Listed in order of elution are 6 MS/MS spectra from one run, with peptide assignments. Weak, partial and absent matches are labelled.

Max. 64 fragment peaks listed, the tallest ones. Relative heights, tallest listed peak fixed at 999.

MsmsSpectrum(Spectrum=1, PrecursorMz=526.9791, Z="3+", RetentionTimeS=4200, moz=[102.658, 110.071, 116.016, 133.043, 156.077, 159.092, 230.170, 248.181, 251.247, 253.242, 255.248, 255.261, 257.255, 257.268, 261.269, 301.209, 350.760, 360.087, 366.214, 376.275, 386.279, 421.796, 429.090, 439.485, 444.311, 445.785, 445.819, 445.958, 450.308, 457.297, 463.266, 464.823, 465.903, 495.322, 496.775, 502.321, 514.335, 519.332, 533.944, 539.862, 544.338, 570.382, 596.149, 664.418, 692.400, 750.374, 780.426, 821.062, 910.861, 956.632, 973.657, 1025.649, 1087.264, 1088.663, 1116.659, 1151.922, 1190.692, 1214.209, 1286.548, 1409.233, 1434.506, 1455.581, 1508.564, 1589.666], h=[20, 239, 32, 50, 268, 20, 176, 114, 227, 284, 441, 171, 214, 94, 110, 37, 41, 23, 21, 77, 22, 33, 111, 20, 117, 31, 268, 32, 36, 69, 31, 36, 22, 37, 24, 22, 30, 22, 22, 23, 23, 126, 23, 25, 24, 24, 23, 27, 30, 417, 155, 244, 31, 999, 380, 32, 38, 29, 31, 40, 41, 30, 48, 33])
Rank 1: [+229.1629]-K[+229.1629]LAAGGC[+57.0215]PPIH - secure
Calculated monoisotopic mass: 1577.9118 Da
Error: +2.3 ppm
Cleavages seen: 8 of 10
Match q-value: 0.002
Peak annotations: 110.071 immonium H | 133.043 immonium C(cam) | 156.077 y(1) | 230.170 intact tag | 350.760 b(2) 2+ | 366.214 y(3) | 386.279 b(3) 2+ | 421.796 b(4) 2+ | 450.308 b(5) 2+ | 463.266 y(4) | 956.632 b(6) | 1088.663 a(7) | 1116.659 b(7)

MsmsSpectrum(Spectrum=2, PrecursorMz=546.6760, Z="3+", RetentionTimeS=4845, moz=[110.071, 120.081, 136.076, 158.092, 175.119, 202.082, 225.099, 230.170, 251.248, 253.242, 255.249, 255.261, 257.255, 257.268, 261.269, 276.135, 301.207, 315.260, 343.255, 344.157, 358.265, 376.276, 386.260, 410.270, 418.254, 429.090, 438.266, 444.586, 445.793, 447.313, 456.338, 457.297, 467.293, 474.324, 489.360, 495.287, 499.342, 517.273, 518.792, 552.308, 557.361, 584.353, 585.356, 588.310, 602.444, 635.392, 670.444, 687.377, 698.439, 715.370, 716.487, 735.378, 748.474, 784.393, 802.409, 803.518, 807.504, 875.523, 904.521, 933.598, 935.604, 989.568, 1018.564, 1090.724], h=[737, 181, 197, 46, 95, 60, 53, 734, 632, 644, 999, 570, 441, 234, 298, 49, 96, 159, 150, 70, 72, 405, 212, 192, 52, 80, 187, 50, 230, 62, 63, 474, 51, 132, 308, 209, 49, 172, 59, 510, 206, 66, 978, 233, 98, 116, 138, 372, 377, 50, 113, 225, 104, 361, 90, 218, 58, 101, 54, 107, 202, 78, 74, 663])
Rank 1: [+229.1629]-GVAQIHSNIIK[+229.1629] - secure
Calculated monoisotopic mass: 1637.0030 Da
Error: +1.9 ppm
Cleavages seen: 9 of 10
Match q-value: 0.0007
Peak annotations: 110.071 immonium H | 230.170 intact tag | 358.265 a(2) | 376.276 y(1) | 386.260 b(2) | 418.254 b(6) 2+ | 457.297 b(3) | 489.360 y(2) | 518.792 b(8) 2+ | 557.361 a(4) | 585.356 b(4) | 602.444 y(3) | 670.444 a(5) | 698.439 b(5) | 716.487 y(4) | 803.518 y(5) | 904.521 b(7)-H2O | 1018.564 b(8)-H2O

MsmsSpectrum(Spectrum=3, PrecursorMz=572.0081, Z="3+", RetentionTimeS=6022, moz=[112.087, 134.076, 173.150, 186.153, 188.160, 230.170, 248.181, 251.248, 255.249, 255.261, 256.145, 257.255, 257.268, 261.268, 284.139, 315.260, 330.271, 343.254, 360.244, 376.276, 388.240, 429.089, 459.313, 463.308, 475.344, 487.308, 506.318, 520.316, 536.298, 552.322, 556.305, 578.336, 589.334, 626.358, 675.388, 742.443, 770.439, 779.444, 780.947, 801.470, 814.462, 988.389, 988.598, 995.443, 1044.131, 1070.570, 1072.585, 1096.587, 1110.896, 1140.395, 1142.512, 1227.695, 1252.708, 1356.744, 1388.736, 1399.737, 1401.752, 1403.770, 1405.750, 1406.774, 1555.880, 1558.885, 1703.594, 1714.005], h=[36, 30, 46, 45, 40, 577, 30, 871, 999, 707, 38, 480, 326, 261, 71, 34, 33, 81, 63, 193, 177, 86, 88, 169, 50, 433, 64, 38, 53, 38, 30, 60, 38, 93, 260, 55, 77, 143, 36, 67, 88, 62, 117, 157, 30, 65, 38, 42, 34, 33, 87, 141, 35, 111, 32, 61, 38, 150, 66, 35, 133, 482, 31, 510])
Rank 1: [+229.1629]-GTVPWLRPDSK[+229.1629] - secure
Calculated monoisotopic mass: 1712.9979 Da
Error: +2.6 ppm
Cleavages seen: 7 of 10
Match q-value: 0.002
Peak annotations: 112.087 immonium R-NH3 | 230.170 intact tag | 360.244 a(2) | 376.276 y(1) | 388.240 b(2) | 459.313 a(3) | 463.308 y(2) | 487.308 b(3) | 520.316 b(7) 2+ | 578.336 y(3) | 626.358 b(9) 2+ | 675.388 y(4) | 742.443 a(5) | 770.439 b(5) | 814.462 y(5)-NH3 | 1227.695 y(8) | 1714.005 precursor

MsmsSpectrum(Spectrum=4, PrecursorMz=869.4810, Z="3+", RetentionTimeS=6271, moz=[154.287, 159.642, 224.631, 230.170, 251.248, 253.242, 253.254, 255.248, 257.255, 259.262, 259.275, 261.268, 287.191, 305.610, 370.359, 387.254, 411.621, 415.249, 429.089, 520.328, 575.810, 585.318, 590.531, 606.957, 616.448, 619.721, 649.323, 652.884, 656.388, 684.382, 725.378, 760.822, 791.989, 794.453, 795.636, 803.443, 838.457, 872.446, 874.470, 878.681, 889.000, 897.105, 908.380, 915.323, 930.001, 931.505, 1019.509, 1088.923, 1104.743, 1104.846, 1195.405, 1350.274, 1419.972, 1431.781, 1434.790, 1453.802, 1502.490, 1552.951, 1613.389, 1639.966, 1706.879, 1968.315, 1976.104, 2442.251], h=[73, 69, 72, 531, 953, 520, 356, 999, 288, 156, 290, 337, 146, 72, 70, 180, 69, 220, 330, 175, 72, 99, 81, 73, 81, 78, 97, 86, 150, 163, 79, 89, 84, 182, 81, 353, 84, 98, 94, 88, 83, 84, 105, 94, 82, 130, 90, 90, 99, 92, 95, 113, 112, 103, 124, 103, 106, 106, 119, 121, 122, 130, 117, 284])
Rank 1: no peptide assigned

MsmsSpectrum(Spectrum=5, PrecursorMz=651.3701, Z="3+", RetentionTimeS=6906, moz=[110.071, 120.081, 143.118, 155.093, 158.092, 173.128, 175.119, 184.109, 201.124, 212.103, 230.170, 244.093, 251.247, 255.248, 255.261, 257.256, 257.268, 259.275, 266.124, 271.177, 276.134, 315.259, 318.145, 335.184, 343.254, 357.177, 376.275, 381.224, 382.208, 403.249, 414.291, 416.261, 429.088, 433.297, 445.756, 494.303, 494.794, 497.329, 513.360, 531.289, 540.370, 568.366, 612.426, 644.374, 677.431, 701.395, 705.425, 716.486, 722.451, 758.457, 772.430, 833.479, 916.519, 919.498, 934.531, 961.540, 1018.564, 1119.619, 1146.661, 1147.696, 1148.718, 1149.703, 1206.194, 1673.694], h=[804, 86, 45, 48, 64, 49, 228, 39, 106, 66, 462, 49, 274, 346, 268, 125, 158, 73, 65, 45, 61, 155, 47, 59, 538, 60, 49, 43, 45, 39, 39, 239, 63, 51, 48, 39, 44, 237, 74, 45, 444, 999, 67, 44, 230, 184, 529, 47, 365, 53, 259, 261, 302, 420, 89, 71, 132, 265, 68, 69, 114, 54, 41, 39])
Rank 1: [+229.1629]-LPGAHQTVFAGIDQIR - favoured
Peak annotations: 110.071 immonium H | 120.081 immonium F | 158.092 y(1)-NH3 | 173.128 internal-TV-CO | 175.119 y(1) | 201.124 internal-TV | 230.170 intact tag | 244.093 internal-DQ | 266.124 internal-HQ | 271.177 y(2)-NH3 | 276.134 internal-FAG | 315.259 a(1) | 343.254 b(1) | 357.177 internal-IDQ | 416.261 y(3) | 497.329 b(3) | 531.289 y(4) | 540.370 a(4) | 568.366 b(4) | 644.374 y(5) | 677.431 a(5) | 701.395 y(6) | 705.425 b(5) | 772.430 y(7) | 833.479 b(6) | 916.519 b(7)-H2O | 919.498 y(8) | 934.531 b(7) | 1018.564 y(9) | 1119.619 y(10)

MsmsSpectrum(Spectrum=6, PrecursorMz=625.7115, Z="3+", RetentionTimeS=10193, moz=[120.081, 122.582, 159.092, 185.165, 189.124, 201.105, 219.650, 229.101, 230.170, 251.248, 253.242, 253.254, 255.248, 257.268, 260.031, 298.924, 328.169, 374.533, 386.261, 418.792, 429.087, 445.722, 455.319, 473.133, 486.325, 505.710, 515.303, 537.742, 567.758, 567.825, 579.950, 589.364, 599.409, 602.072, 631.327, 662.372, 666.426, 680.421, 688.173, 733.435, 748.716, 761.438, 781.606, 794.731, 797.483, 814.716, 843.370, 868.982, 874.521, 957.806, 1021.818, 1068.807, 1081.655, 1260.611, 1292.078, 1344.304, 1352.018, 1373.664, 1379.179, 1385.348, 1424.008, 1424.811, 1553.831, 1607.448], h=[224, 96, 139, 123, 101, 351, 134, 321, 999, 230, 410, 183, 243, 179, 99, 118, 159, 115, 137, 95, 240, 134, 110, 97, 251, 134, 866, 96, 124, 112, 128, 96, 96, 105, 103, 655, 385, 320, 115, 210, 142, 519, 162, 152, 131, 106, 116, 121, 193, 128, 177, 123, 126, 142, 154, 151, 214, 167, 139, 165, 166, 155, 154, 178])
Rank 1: [+229.1629]-IGDFVLQK[+229.1629]PMVLG - secure
Calculated monoisotopic mass: 1874.1105 Da
Error: +1.1 ppm
Cleavages seen: 6 of 12
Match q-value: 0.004
Peak annotations: 120.081 immonium F | 189.124 y(2) | 230.170 intact tag | 328.169 internal-PMV | 515.303 b(3) | 599.409 internal-LQK[+229.1629] | 662.372 b(4) | 680.421 b(8) 2+ | 761.438 b(5) | 874.521 b(6)

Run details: Species of origin: Cyprinodon variegatus. Conditions of this sample: run type: fraction series; material: liver; sex: male; TMT mix: 5 ethinyl estradiol 100 ng/L pools and 5 solvent control (DMSO) pools; time: 7 days exposure. Enzyme: trypsin. Recorded on LTQ Orbitrap Elite.